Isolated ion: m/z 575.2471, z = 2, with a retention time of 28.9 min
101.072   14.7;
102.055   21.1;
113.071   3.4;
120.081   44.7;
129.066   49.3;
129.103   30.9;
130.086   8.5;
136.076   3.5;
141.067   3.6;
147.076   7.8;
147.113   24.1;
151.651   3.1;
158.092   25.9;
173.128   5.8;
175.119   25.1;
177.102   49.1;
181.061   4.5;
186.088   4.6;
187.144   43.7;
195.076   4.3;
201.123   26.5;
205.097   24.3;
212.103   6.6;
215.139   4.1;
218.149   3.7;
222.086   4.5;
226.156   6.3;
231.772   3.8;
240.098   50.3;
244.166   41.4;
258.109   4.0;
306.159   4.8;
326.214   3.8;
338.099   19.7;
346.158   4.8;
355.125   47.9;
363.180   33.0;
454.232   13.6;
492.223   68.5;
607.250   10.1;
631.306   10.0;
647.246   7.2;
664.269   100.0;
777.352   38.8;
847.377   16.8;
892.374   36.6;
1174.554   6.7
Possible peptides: {"EQDLGDEGMR": "confident, 99%"}
Mods: none
Mass error: +2.5 ppm
Share of listed intensity explained: 51%
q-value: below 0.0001
Protein: DUF2156 domain-containing protein (FUT82_09750, A0A0B7GVK1)
Position in protein: 264-273
Measured neutral mass: 1148.480 Da
Residues whose order the peaks leave open: E1-Q2
Identified fragments: y1 +R 175.119; y2 +M 306.159; y3 +G 363.180; y4 +E 492.223; y5 +D 607.250; y6 +G 664.269; y7 +L 777.352; y8 +D 892.374; b2 +EQ 258.109; y1-NH3 158.092; y3-NH3 346.158; y6-NH3 647.246; b2-H2O 240.098; b3-H2O 355.125; a1 102.055; imm(Q) 101.072

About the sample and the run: Sample details: material: cell pellet. Protein digestion was performed with trypsin. Spectra from Q Exactive.